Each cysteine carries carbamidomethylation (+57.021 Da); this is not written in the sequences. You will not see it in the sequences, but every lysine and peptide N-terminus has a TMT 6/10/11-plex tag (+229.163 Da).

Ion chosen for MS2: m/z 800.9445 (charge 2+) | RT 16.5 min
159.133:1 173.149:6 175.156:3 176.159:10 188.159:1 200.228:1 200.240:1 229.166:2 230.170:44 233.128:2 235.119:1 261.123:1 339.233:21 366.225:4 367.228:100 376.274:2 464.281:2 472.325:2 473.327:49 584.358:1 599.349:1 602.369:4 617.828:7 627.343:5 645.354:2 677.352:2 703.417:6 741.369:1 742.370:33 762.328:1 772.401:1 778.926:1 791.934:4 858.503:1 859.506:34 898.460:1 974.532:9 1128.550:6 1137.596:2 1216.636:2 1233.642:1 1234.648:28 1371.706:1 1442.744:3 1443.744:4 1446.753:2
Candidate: HPYN(+0.98)GVTEPK
Chance of being right: 0.99
Close rivals: nothing close
PTMs: deamidation on N4
Precursor mass error: +5.1 ppm
Bonds covered: 8 of 9
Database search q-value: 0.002
Protein match: Periplasmic [NiFe] hydrogenase large subunit (DQK91_07035, A0A6P1ZIP9)
Protein positions: 338-347
Taxon: Oceanidesulfovibrio marinus
Precursor neutral mass: 1599.874 Da
Stretches of unproven order: G5-V6
Fragment matches:
| m/z | ion |
|---|---|
| 230.170 | intact tag |
| 233.128 | internal-PY-CO |
| 261.123 | internal-PY |
| 339.233 | a1+ |
| 367.228 | b1+ |
| 376.274 | y1+ |
| 464.281 | b2+ |
| 473.327 | y2+ |
| 584.358 | y3-H2O+ |
| 599.349 | a3+ |
| 602.369 | y3+ |
| 617.828 | y9++ |
| 627.343 | b3+ |
| 703.417 | y4+ |
| 742.370 | b4+ |
| 791.934 | p-H2O++ |
| 859.506 | y6+ |
| 898.460 | b6+ |
| 974.532 | y7+ |
| 1128.550 | b8+ |
| 1137.596 | y8+ |
| 1216.636 | y9-H2O+ |
| 1234.648 | y9+ |

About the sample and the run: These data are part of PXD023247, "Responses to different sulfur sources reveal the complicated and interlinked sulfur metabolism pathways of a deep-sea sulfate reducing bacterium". The sample was obtained from Oceanidesulfovibrio marinus. Sample conditions: run type: fraction series; strain: CS1; material: cells. Proteolysis was carried out with trypsin. Acquisition: HCD on Q Exactive Plus.